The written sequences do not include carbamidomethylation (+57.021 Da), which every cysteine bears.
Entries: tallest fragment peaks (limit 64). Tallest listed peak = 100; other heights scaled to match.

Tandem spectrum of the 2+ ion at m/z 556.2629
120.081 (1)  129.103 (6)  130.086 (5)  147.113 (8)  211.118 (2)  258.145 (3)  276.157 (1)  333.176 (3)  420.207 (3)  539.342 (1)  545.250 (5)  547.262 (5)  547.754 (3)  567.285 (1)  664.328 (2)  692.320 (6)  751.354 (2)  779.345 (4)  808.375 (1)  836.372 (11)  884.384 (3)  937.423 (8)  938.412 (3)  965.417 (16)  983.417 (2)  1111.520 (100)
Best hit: ARDAMFSGEK
Estimated confidence: almost certain
Elemental formula: C46H74N14O16S | Monoisotopic mass: 1110.5128 Da | Intensity explained: 97% | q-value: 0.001 | Measured neutral mass: 1110.511 Da
Peaks accounted for: precursor (1111.520), b(9) (965.417), b(8) (836.372), y(1) (147.113), a(9) (937.423), b(6) (692.320), y(1)-H2O (129.103), y(1)-NH3 (130.086), precursor-H2O²⁺ (547.262), b(5) (545.250), b(7) (779.345), y(3) (333.176), y(8) (884.384), precursor-NH3²⁺ (547.754), y(2)-H2O (258.145), y(4) (420.207), a(6) (664.328), b(2)-NH3 (211.118), y(7)-H2O (751.354), imm F (120.081), a(8) (808.375), y(2) (276.157), y(5) (567.285)

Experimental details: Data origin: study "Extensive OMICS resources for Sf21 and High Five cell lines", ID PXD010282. Species in the dataset: Spodoptera frugiperda and Trichoplusia ni. Experimental condition: strain: High Five; material: cells; extract: tryptic peptides, high pH reversed-phase prefractionated; method: MaxQuant Andromeda peak list, HCD FTMS. Digestion protease: trypsin. The peak lists were processed by MaxQuant, which moves fragments of known charge to their 1+ m/z.